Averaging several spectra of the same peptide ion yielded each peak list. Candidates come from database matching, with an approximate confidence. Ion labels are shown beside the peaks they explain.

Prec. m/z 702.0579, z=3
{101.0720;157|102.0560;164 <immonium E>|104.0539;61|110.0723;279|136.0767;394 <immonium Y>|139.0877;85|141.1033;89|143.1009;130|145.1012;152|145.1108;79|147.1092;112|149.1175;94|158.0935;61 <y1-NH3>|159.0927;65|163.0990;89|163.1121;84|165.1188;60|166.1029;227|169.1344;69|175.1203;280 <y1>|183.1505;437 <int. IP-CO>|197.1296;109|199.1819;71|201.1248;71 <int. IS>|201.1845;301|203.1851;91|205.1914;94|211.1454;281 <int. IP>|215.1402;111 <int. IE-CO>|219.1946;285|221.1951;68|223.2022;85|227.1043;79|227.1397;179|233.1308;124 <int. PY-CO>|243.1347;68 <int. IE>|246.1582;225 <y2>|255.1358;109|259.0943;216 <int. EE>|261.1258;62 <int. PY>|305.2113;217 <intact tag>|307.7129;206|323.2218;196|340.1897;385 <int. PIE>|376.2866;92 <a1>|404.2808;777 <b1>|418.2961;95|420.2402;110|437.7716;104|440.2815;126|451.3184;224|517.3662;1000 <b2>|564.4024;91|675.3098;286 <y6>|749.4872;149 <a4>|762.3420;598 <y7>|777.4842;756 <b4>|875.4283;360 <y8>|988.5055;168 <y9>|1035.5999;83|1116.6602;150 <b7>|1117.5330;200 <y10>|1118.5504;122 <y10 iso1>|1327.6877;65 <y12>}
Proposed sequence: [iTRAQ8plex]-VIPYPIEIISGNEEAR
Chance of being right: 99%
Explained intensity: 63% | Bonds covered: 10 of 15 | Protein's organism: Escherichia coli

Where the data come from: The sample comes from Escherichia coli. The peptide ions were fragmented by HCD.